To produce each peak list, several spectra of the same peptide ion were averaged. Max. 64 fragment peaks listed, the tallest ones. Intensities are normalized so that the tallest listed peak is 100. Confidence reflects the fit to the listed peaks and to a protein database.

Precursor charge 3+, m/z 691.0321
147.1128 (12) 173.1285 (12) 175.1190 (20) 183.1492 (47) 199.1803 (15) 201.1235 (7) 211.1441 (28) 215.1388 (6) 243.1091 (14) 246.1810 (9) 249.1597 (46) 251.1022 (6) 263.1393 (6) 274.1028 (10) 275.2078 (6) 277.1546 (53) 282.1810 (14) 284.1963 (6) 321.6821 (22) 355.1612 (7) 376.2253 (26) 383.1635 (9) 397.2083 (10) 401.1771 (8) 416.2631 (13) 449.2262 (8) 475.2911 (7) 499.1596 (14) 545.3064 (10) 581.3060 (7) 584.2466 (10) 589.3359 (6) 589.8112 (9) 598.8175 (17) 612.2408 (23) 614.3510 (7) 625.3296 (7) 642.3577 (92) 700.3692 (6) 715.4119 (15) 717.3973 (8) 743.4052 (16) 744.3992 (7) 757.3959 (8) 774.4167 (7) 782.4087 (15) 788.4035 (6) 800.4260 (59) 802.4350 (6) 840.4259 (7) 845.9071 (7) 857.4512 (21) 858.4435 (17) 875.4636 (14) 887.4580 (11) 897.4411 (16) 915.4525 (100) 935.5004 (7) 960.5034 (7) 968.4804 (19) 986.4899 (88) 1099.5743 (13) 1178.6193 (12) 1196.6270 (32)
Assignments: y1 +R at 175.1190, y3 +QI at 416.2631, y4 +E at 545.3064, y5 +P at 642.3577, y5 2+ at 321.6821, y6 +T at 743.4052, y7 +G at 800.4260, y8 +N(deam) at 915.4525, y9 +A at 986.4899, y10 +L at 1099.5743, y11 +P at 1196.6270, y11 2+ at 598.8175, b2 +IY at 277.1546, b3 +V at 376.2253, b4 +V at 475.2911, b5 +N at 589.3359, b6 +Q at 717.3973, b7 +G at 774.4167, b8 +T at 875.4636, y5-NH3 at 625.3296, y7-H2O at 782.4087, y8-H2O at 897.4411, y8-H2O 2+ at 449.2262, y9-H2O at 968.4804, y11-H2O at 1178.6193, y11-H2O 2+ at 589.8112, b6-NH3 at 700.3692, b7-NH3 at 757.3959, b8-H2O at 857.4512, b8-NH3 at 858.4435, a2 at 249.1597, internal-PL-CO at 183.1492, internal-PL at 211.1441, internal-NQ at 243.1091, internal-YV at 263.1393, internal-N(deam)GT at 274.1028, internal-PLA at 282.1810, internal-PEQ at 355.1612, internal-PLAN(deam) at 397.2083, internal-NQGT at 401.1771, y6 isotope at 744.3992
Best match: IYVVNQGTPLAN(deam)GTPEQIR
Match confidence: 0.99
Next best: none
Theoretical neutral mass: 2070.0746 Da
Explained intensity: 81%
Bonds covered: 16 of 18
Protein match: High-affinity branched-chain amino acid transport ATP-binding protein LivG (livG, P0A9S7)

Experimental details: The sample was taken from Escherichia coli. Precursors were fragmented using HCD.